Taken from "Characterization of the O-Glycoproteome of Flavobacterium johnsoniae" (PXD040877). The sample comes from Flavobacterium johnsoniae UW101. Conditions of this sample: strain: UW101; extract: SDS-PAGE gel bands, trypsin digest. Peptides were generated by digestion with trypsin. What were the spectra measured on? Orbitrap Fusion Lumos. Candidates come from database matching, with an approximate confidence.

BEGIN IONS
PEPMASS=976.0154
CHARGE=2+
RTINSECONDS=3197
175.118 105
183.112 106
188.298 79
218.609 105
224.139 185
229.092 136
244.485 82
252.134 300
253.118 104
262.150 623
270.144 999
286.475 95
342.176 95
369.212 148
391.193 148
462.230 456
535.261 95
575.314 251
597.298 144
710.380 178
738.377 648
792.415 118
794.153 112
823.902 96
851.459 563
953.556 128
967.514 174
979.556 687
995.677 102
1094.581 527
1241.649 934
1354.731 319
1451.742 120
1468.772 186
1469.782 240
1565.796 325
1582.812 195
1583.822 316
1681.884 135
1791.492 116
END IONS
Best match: [+42.0106]-LNVNNLFDKIYIAESR
Confidence: high, 85%
Alternatives: none in contention
Mods: acetylation on the N-terminus
Chemical formula: C88H139N23O27
Calculated mass: 1950.0211 Da
Mass error: -2.5 ppm
Backbone bonds with an ion: 14 of 15
Protein: SusC-like TonB-dependent receptor (Fjoh_0736, A5FLZ8)
Residues: 876-891
Species: Flavobacterium johnsoniae
Fragment assignments: y1 (175.118), internal NN (229.092), b2-H2O (252.134), b2-NH3 (253.118), y2 (262.150), b2 (270.144), internal NNL (342.176), b3 (369.212), y3 (391.193), y4 (462.230), y5 (575.314), b5 (597.298), b6 (710.380), y6 (738.377), y7 (851.459), y8 (979.556), y9 (1094.581), y10 (1241.649), y11 (1354.731), y12-NH3 (1451.742), y12 (1468.772), y12 13C (1469.782), y13-NH3 (1565.796), y13 (1582.812), y13 13C (1583.822), y14 (1681.884)